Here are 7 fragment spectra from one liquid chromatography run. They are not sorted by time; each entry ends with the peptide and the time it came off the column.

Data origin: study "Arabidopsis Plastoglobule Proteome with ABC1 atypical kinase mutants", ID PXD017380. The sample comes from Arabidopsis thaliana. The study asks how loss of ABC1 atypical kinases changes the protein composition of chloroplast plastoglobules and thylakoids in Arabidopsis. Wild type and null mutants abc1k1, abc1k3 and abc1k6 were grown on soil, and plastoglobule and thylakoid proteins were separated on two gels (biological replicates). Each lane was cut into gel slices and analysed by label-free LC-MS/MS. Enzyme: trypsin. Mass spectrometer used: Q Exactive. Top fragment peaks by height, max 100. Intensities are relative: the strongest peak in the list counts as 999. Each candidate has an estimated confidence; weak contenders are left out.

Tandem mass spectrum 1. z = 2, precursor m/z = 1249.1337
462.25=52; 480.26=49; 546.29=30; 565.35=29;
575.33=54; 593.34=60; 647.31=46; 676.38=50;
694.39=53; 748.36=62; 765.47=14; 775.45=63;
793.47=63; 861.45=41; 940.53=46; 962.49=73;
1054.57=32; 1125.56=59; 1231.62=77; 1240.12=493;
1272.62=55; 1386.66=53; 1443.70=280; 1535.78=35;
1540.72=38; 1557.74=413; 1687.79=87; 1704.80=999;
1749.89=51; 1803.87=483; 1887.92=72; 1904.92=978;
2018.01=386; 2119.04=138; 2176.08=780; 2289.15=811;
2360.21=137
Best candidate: HALGTITVFNGNFYTLTTGANER
Conf.: 99%
Close rivals: none
Ion assignments: 647.31 [y6] | 748.36 [y7] | 861.45 [y8] | 962.49 [y9] | 1125.56 [y10] | 1272.62 [y11] | 1386.66 [y12] | 1443.70 [y13] | 1557.74 [y14] | 1704.80 [y15] | 1803.87 [y16] | 1904.92 [y17] | 2018.01 [y18] | 2119.04 [y19] | 2176.08 [y20] | 2289.15 [y21] | 2360.21 [y22] | 480.26 [b5] | 593.34 [b6] | 694.39 [b7] | 793.47 [b8] | 940.53 [b9] | 1054.57 [b10] | 1535.78 [b14] | 1749.89 [b16] | 1540.72 [y14-NH3] | 1687.79 [y15-NH3] | 1887.92 [y17-NH3] | 462.25 [b5-H2O] | 575.33 [b6-H2O] | 676.38 [b7-H2O] | 775.45 [b8-H2O] | 565.35 [a6] | 765.47 [a8] | 1240.12 [prec-H2O 2+]
Elution time: 37.9 minutes

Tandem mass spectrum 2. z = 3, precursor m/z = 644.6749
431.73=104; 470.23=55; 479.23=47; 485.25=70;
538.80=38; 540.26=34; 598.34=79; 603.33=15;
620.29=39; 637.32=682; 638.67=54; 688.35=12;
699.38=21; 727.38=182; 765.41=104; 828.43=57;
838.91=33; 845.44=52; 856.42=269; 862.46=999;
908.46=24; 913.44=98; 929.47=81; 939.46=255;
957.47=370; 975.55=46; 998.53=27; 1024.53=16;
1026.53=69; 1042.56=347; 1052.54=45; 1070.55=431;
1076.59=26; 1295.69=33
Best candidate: VRNDLEETLPKPYMAR
Conf.: 99%
Close rivals: none
Ion assignments: 540.26 [y4] | 637.32 [y5] | 765.41 [y6] | 862.46 [y7] | 431.73 [y7 2+] | 975.55 [y8] | 1076.59 [y9] | 538.80 [y9 2+] | 603.33 [y10 2+] | 838.91 [y14 2+] | 485.25 [b4] | 598.34 [b5] | 727.38 [b6] | 856.42 [b7] | 957.47 [b8] | 479.23 [b8 2+] | 1070.55 [b9] | 1295.69 [b11] | 620.29 [y5-NH3] | 845.44 [y7-NH3] | 908.46 [y15-NH3 2+] | 939.46 [b8-H2O] | 470.23 [b8-H2O 2+] | 1052.54 [b9-H2O] | 699.38 [a6] | 828.43 [a7] | 929.47 [a8] | 1042.56 [a9] | 638.67 [prec-H2O 3+] | 688.35 [int. PKPYMA]
Elution time: 30.0 minutes

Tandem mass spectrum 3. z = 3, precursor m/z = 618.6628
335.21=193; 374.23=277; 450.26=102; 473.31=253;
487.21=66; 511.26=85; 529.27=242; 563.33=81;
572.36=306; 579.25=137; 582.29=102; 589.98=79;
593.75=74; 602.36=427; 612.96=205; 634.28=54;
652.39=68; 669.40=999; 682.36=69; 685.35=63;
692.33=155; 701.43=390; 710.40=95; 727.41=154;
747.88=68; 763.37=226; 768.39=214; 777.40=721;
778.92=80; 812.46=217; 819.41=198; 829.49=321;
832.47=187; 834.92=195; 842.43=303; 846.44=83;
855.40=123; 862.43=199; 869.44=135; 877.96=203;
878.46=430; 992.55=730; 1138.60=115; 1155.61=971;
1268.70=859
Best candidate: VADDGKLYYQVEVNIK
Conf.: 99%
Close rivals: none
Ion assignments: 473.31 [y4] | 602.36 [y5] | 701.43 [y6] | 829.49 [y7] | 992.55 [y8] | 1155.61 [y9] | 1268.70 [y10] | 727.41 [y12 2+] | 842.43 [y14 2+] | 877.96 [y15 2+] | 862.43 [b8] | 812.46 [y7-NH3] | 1138.60 [y9-NH3] | 869.44 [y15-NH3 2+] | 682.36 [b7-NH3]
Elution time: 33.1 minutes

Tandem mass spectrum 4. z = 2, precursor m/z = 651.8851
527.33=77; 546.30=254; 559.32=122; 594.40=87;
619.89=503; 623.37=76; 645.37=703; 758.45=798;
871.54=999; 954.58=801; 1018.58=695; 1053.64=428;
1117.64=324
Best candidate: GKVM[Oxidation]LIVNVASR
Conf.: 99%
Close rivals: none
Ion assignments: 546.30 [y5] | 645.37 [y6] | 758.45 [y7] | 871.54 [y8] | 1018.58 [y9] | 1117.64 [y10] | 559.32 [y10 2+] | 623.37 [y11 2+] | 954.58 [y9-CH4SO] | 1053.64 [y10-CH4SO] | 527.33 [y10-CH4SO 2+] | 594.40 [b6-CH4SO] | 619.89 [prec-CH4SO 2+]
Elution time: 28.5 minutes

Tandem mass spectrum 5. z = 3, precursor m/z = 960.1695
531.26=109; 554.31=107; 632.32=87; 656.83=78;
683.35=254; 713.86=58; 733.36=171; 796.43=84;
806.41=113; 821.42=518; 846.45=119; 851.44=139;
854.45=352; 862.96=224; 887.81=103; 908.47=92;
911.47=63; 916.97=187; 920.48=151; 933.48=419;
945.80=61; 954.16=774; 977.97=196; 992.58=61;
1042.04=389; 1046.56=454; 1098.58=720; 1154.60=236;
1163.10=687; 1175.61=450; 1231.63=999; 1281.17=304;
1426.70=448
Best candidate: AFVVHELKDDLGKGGHELSLTTGNAGGR
Conf.: 99%
Close rivals: none
Ion assignments: 531.26 [y6] | 632.32 [y7] | 733.36 [y8] | 846.45 [y9] | 933.48 [y10] | 1046.56 [y11] | 1175.61 [y12] | 656.83 [y13 2+] | 1426.70 [y15] | 713.86 [y15 2+] | 806.41 [y17 2+] | 862.96 [y18 2+] | 920.48 [y19 2+] | 977.97 [y20 2+] | 1042.04 [y21 2+] | 1098.58 [y22 2+] | 1163.10 [y23 2+] | 1231.63 [y24 2+] | 1281.17 [y25 2+] | 554.31 [b5] | 683.35 [b6] | 796.43 [b7] | 1154.60 [b10] | 916.97 [b17 2+] | 854.45 [y18-NH3 2+] | 911.47 [y19-H2O 2+] | 908.47 [b17-NH3 2+] | 954.16 [prec-H2O 3+]
Elution time: 31.7 minutes

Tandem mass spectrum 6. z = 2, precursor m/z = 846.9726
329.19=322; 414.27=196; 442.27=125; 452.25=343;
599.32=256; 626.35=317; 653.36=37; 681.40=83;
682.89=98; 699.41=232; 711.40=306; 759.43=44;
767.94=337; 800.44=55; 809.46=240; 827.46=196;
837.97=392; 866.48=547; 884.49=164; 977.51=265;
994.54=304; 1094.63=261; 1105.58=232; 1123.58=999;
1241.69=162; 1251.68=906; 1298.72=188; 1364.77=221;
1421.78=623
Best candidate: SALGLKEQGPLFGFTK
Conf.: 99%
Close rivals: none
Ion assignments: 452.25 [y4] | 599.32 [y5] | 809.46 [y7] | 866.48 [y8] | 994.54 [y9] | 1123.58 [y10] | 1251.68 [y11] | 626.35 [y11 2+] | 1364.77 [y12] | 682.89 [y12 2+] | 1421.78 [y13] | 711.40 [y13 2+] | 767.94 [y14 2+] | 329.19 [b4] | 442.27 [b5] | 699.41 [b7] | 827.46 [b8] | 884.49 [b9] | 1094.63 [b11] | 1241.69 [b12] | 1298.72 [b13] | 977.51 [y9-NH3] | 1105.58 [y10-H2O] | 759.43 [y14-NH3 2+] | 681.40 [b7-H2O] | 414.27 [a5] | 837.97 [prec-H2O 2+]
Elution time: 35.0 minutes

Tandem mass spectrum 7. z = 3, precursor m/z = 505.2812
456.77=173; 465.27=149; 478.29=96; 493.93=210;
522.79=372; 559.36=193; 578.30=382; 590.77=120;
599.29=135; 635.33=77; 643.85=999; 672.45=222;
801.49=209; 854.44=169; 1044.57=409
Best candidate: NILEDQELKNAVK
Conf.: 99%
Close rivals: none
Ion assignments: 559.36 [y5] | 672.45 [y6] | 801.49 [y7] | 465.27 [y8 2+] | 1044.57 [y9] | 522.79 [y9 2+] | 643.85 [y11 2+] | 456.77 [y8-NH3 2+] | 578.30 [y10-H2O 2+] | 635.33 [y11-NH3 2+]
Elution time: 29.8 minutes